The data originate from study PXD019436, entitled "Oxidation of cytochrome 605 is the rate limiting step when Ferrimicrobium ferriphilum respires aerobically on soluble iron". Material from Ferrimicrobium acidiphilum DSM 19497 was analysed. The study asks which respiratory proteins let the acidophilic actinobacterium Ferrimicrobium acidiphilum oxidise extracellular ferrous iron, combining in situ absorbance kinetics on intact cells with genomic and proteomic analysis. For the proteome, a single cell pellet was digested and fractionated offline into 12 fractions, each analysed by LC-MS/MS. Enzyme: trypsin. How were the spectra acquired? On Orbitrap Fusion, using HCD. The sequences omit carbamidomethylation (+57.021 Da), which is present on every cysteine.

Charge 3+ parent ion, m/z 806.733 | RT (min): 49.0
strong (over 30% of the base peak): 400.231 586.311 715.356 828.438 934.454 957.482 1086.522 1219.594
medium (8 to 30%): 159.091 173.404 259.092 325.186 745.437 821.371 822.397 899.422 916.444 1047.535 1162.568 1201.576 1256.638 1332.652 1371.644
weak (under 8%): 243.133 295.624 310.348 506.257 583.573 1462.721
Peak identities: 400.231 (y3+ +PQR) | 586.311 (y4+ +W) | 715.356 (y5+ +E) | 828.438 (y6+ +L) | 957.482 (y7+ +E) | 1086.522 (y8+ +E) | 1256.638 (y10+ +GL) | 1371.644 (y11+ +D) | 506.257 (b4+) | 821.371 (b7+ +ADE) | 934.454 (b8+ +L) | 1047.535 (b9+ +L) | 1162.568 (b10+ +D) | 1219.594 (b11+ +G) | 325.186 (b3-H2O+) | 916.444 (b8-H2O+) | 1201.576 (b11-H2O+) | 243.133 (internal EL) | 259.092 (internal EE) | 159.091 (imm(W))
Likeliest peptide: ITQYADELLDGLEELEWPQR
Confidence: confident, 99%
PTMs: none
Molecular formula: C108H164N26O37
Calculated mass: 2417.1751 Da
Matched intensity: 87%
Bonds covered: 12 of 19
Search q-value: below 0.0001
Neutral mass: 2417.177 Da
Order not shown by the fragments: I1-Y4, A5-E7, P18-R20